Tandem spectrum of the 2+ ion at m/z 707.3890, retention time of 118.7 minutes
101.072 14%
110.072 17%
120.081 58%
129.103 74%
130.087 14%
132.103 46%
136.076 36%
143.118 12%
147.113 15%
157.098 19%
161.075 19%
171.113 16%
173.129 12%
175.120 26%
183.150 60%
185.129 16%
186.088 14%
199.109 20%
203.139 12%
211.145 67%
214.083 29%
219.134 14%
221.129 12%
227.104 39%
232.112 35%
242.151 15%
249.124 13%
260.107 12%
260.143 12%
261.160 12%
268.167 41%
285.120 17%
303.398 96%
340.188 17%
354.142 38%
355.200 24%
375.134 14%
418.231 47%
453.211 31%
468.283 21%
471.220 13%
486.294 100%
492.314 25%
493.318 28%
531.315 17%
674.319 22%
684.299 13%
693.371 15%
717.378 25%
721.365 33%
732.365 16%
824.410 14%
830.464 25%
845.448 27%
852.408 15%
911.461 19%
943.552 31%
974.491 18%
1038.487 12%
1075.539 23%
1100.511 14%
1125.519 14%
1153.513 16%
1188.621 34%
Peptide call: (fo)-QGASVILADLPSSK (90%)
Modified residues: formylation on the N-terminus | Calculated monoisotopic mass: 1412.7511 Da | Explained intensity: 24% | Cleavages seen: 8 of 13 | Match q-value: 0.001 | Protein: 3-hydroxyacyl-CoA dehydrogenase type-2 (scu, O18404) | Neutral mass: 1412.763 Da
Identified fragments:
y1 147.113
y4 418.231
y5 531.315
y7 717.378
y8 830.464
y9 943.552
b2 214.083
b3 285.120
b5 471.220
y1-H2O 129.103
y1-NH3 130.087
b4-H2O 354.142
b5-H2O 453.211
a2 186.088
imm Q 101.072

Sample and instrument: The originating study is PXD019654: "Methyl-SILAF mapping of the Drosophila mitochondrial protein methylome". This sample is of Drosophila melanogaster origin. Proteolytic enzyme: trypsin. The experiment used HCD for fragmentation.